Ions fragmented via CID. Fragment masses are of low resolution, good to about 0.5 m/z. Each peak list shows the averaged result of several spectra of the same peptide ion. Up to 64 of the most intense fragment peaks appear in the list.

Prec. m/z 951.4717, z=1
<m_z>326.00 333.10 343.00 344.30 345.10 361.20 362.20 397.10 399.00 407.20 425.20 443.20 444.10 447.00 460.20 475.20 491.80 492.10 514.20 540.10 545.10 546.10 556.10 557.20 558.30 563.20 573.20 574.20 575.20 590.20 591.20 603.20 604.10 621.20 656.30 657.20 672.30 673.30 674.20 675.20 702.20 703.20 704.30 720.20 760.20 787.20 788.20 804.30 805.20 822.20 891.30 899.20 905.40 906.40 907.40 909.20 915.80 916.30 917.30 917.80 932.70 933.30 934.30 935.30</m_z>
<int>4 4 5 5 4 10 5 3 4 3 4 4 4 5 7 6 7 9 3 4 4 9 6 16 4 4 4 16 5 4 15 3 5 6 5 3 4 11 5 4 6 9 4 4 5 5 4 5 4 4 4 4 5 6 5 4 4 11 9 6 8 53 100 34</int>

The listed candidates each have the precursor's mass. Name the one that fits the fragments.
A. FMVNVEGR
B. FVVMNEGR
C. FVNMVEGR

The answer is A. b and y ions that find a matching peak: 8 for A, 5 for B and 6 for C.

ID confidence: very high
Fragment annotation: 361.20 [y_3], 492.10 [b_4], 557.20 [y_5-NH3], 558.30 [y_5-NH3 13C], 574.20 [y_5], 575.20 [y_5 13C], 591.20 [b_5], 673.30 [y_6], 674.20 [y_6 13C], 933.30 [prec-H2O], 934.30 [prec-NH3]